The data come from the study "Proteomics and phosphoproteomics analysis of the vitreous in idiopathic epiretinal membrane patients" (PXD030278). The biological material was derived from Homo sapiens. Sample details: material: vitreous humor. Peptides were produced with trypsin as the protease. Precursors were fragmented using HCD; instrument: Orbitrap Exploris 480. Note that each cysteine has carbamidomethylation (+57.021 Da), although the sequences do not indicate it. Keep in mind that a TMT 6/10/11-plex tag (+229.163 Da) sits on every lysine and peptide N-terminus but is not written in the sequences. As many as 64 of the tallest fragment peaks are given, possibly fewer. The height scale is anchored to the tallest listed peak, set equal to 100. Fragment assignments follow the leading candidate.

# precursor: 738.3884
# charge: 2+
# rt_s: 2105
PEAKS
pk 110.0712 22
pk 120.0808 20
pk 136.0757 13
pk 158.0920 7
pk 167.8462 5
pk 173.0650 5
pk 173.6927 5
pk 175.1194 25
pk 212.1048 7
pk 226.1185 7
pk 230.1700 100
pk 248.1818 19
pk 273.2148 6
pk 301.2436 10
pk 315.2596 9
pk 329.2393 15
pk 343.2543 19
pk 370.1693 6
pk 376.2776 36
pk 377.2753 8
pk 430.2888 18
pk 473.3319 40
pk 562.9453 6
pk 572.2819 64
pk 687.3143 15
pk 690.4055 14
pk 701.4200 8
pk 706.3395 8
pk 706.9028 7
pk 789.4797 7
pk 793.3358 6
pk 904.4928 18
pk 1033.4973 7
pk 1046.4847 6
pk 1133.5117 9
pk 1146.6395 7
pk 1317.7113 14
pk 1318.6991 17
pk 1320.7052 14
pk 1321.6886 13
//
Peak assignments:
y1: 175.1194
y4: 572.2819
y5: 687.3143
y8: 1046.4847
y9: 1133.5117
b1: 343.2543
b2: 430.2888
b4: 690.4055
b5: 789.4797
b6: 904.4928
y1-NH3: 158.0920
a1: 315.2596
immonium F: 120.0808
immonium Y: 136.0757
intact tag: 230.1700
Proposed sequence: LSPYVN[Deamidated]YSFR
Estimated confidence: high, 99%
Mods: deamidation on N6; Calculated mass: 1474.7659 Da; Backbone bonds with an ion: 6 of 9; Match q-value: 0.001; Observed mass: 1474.762 Da